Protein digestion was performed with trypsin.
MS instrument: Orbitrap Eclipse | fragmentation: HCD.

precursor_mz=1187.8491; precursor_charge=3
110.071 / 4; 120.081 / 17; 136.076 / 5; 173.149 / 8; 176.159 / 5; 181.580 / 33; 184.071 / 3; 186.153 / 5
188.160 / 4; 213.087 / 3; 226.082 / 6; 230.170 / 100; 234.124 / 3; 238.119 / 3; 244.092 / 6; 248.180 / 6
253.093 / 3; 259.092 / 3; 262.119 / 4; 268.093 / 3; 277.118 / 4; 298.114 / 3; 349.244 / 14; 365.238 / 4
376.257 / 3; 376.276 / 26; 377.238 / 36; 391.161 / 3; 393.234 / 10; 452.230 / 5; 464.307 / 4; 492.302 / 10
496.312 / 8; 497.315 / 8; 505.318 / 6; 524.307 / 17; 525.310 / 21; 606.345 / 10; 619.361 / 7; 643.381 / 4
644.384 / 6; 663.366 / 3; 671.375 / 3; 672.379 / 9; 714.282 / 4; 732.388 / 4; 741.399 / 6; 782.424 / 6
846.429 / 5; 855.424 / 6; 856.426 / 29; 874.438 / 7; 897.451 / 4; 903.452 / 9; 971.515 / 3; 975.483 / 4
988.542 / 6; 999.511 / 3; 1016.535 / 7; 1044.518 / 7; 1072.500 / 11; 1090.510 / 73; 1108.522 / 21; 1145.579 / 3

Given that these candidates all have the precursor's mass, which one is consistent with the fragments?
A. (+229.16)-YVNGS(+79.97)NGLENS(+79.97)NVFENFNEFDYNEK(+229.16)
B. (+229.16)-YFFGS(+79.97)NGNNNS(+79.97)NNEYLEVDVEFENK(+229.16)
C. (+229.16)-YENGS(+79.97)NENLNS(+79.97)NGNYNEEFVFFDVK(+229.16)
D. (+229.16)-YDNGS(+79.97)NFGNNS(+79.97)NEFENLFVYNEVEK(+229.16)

A.

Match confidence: 99%
Ions assigned:
tag ion	230.170
y1	376.276
immonium F	120.081
b3	606.345
b2	492.302
b1	393.234
b7-H3PO4	903.452
y3	619.361
y6	1044.518
b8-H3PO4	1016.535
y2	505.318
y4	782.424
immonium Y	136.076
b6-H3PO4	846.429
a2	464.307
a1	365.238
y5	897.451
b5-H3PO4	732.388
b4	663.366
b9-H3PO4	1145.579
internal FEN	391.161